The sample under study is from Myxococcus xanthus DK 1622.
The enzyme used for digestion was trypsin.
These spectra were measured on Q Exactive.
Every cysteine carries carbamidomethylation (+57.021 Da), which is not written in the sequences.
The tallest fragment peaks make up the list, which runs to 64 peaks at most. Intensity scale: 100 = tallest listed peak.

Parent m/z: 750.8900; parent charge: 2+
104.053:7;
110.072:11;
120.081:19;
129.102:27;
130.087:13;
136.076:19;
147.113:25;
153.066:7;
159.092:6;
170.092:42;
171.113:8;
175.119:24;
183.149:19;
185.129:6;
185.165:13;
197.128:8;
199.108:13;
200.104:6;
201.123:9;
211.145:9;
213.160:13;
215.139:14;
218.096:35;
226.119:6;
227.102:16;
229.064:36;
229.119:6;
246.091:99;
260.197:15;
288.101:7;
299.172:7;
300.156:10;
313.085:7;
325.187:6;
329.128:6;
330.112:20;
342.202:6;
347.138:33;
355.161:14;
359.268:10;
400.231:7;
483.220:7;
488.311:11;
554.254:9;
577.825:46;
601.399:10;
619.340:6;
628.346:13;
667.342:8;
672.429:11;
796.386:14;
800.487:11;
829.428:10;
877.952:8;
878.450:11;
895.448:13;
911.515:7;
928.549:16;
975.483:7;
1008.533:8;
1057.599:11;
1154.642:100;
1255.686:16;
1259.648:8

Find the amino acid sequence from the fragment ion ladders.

Converting the precursor at m/z 750.8900 (2+) to neutral mass gives 1499.765 Da.

y series read C-terminus first; origin at water plus a proton (19.018):
y1 147.113: +128.095 = K
y2 260.197: +113.084 = L/I
y3 359.268: +99.071 = V
y4 488.311: +129.043 = E
y5 601.399: +113.088 = L/I
y6 672.429: +71.030 = A
y7 800.487: +128.058 = Q
y8 928.549: +128.062 = Q
y9 1057.599: +129.050 = E
y10 1154.642: +97.043 = P
y11 1255.686: +101.044 = T
What is left from the last y ion to MH+: 245.09 = a gap that may be M + N (this step gives no order)

b series, N-terminal end first, starting from the mass of a proton (1.007):
b2 246.091: +245.084 = a gap that may be M + N (this step gives no order)
b3 347.138: +101.047 = T

Combined: {245.084}TPEQQALEVLK. These steps give only the mass of each gap. Each L may be isoleucine.

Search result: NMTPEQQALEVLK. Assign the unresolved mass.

245.084: NM, 245.083 by calculation
Its calculated mass is 1499.765 Da, and the precursor gives 1499.765.

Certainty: firm
Interpreted peaks:
M immonium 104.05
y1-H2O 129.10
y1-NH3 130.09
y1 147.11
TP-CO internal 171.11
AL internal 185.13
VL-CO internal 185.17
TP internal 199.11
QA internal 200.10
EV-CO internal 201.12
VL internal 213.16
a2 218.10
PE internal 227.10
b2-NH3 229.06
EV internal 229.12
b2 246.09
y2 260.20
b3-H2O 329.13
b3-NH3 330.11
LEV internal 342.20
b3 347.14
PEQ internal 355.16
y3 359.27
PEQQ internal 483.22
y4 488.31
PEQQA internal 554.25
y10++ 577.83
y5 601.40
y11-H2O++ 619.34
y11++ 628.35
PEQQAL internal 667.34
y6 672.43
y7 800.49
y8-NH3 911.52
y8 928.55
y9 1057.60
y10 1154.64
y11 1255.69